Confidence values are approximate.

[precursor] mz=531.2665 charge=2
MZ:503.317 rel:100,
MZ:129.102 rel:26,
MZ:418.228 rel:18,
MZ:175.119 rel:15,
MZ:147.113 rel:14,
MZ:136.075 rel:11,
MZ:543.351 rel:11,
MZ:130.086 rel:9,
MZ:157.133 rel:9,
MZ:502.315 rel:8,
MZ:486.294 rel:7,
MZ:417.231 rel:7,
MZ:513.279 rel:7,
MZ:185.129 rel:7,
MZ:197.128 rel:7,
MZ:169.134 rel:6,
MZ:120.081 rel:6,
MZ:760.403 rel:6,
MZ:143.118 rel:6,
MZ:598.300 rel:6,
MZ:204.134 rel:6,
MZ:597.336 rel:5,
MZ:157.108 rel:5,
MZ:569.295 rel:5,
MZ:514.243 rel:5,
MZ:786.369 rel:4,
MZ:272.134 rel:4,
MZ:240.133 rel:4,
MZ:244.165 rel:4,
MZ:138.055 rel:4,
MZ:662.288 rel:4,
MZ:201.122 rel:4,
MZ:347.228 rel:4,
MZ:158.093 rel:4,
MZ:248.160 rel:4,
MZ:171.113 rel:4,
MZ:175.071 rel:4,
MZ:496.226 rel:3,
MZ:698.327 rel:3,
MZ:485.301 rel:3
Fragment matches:
y1-H2O	129.102
y1-NH3	130.086
imm Y	136.075
y1	147.113
a2	175.071
y5	597.336
y6	760.403
b7	786.369
Top hit: DSVYHLAEK (90%)
Chemical formula: C47H72N12O16; Calculated monoisotopic mass: 1060.5189 Da; Explained intensity: 22%; Backbone bonds with an ion: 4 of 8; Precursor neutral mass: 1060.518 Da; Residues the ladder does not order: D1-V3, H5-A7

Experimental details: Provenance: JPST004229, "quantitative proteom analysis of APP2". The sample analysed here came from Arabidopsis thaliana. The study examines how Rubisco large subunit (RbcL) in Arabidopsis is processed at its N-terminus by chloroplast aminopeptidases (MetAP1C, AMPP2) and the acetyltransferase GNAT7. It asks how disrupting this pathway affects Rubisco assembly, stimulation and stability. This dataset is a quantitative proteome analysis related to AMPP2. Digestion was done with trypsin. The spectra come from Orbitrap Exploris 480, and fragmentation was by HCD.